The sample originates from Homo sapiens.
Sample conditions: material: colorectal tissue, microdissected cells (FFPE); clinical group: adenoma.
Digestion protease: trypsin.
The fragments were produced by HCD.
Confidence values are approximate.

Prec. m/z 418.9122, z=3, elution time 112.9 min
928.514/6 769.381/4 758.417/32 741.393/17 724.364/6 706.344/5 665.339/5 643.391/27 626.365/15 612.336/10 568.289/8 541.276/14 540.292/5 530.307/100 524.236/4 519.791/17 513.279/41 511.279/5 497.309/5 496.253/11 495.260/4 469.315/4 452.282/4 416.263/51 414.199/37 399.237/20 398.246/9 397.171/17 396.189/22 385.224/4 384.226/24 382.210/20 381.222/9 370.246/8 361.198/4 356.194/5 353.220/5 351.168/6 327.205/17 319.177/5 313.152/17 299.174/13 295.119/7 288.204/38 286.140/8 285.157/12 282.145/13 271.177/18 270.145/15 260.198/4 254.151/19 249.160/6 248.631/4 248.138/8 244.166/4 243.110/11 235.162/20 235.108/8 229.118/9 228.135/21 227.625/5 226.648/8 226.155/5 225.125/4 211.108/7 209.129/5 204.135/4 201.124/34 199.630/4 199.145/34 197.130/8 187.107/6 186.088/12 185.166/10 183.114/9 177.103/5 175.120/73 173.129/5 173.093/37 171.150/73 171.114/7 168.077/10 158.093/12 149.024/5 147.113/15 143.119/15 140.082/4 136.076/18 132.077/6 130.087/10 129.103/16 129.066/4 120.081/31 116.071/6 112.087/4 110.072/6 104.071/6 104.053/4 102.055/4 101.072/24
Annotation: [(175.120, "y1"), (288.204, "y2"), (416.263, "y3"), (530.307, "y4"), (643.391, "y5"), (758.417, "y6"), (199.145, "b2"), (327.205, "b3"), (384.226, "b4"), (497.309, "b5"), (612.336, "b6"), (158.093, "y1-NH3"), (271.177, "y2-NH3"), (399.237, "y3-NH3"), (513.279, "y4-NH3"), (626.365, "y5-NH3"), (741.393, "y6-NH3"), (519.791, "y9-H2O 2+"), (171.150, "a2"), (469.315, "a5"), (143.119, "GI-CO internal"), (171.114, "GI internal"), (186.088, "QG internal"), (201.124, "ID-CO internal"), (228.135, "VQ internal"), (229.118, "ID internal"), (243.110, "NQ internal"), (285.157, "VQG internal"), (286.140, "GID internal"), (299.174, "QGI internal"), (356.194, "LNQ internal"), (414.199, "QGID internal"), (101.072, "immonium Q"), (112.087, "immonium R-NH3")]
Candidate: VVQGIDLNQIR
Posterior probability: 99%
Close rivals: nothing close
PTMs: none | Chemical formula: C54H95N17O17 | Mass error: +4.4 ppm | Intensity explained: 59% | Taxon: Homo sapiens | Residues whose order the peaks leave open: none